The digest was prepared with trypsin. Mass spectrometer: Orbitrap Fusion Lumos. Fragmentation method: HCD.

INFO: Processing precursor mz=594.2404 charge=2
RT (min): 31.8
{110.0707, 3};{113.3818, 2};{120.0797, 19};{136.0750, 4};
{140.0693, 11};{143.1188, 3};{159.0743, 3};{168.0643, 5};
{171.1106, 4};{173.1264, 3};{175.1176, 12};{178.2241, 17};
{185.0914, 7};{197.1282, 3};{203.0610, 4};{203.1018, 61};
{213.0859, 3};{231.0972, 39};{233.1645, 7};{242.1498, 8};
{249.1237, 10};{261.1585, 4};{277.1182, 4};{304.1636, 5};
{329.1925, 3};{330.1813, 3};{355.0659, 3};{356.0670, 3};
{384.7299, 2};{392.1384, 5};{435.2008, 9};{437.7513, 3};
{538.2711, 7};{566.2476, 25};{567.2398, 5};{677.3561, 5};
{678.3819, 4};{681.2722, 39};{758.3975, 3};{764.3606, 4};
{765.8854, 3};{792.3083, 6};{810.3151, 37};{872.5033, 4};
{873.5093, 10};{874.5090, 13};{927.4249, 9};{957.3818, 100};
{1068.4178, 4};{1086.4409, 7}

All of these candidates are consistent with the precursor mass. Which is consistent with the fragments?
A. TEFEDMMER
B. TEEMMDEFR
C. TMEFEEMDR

TEFEDMMER, labeled A. b and y ions matched to peaks: 9 for A, 5 for B and 2 for C.

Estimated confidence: 99%
Peak labels:
* 957.3818 = y7
* 203.1018 = a2
* 231.0972 = b2
* 681.2722 = y5
* 810.3151 = y6
* 566.2476 = y4
* 120.0797 = imm(F)
* 175.1176 = y1
* 249.1237 = internal EF-CO
* 435.2008 = y3
* 1086.4409 = y8
* 792.3083 = y6-H2O
* 304.1636 = y2
* 1068.4178 = y8-H2O
* 277.1182 = internal EF
* 213.0859 = b2-H2O